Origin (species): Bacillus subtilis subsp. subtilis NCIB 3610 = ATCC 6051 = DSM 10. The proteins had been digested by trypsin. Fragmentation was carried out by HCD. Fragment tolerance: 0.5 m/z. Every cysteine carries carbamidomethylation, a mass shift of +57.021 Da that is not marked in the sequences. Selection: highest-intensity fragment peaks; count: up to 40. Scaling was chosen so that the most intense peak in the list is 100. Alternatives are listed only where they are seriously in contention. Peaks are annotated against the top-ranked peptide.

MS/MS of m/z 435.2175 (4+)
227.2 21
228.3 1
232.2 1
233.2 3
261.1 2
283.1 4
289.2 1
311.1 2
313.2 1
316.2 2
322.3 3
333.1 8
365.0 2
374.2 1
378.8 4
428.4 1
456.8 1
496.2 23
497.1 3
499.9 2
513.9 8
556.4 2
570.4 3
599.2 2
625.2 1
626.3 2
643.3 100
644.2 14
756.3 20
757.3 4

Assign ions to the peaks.
756.3 -> b6; 378.8 -> b6++; 513.9 -> b9++ +VGN; 570.4 -> b10++ +L; 643.3 -> b11-H2O++ or b11-NH3++; 757.3 -> b6 iso1

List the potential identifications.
{"AREDFHVGNLYFNR": "99%"}

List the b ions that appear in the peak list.
b6, b9 and b10.

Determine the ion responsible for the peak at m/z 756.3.
The ion at m/z 756.3 is b6, corresponding to the first 6 residues (AREDFH), charge 1+.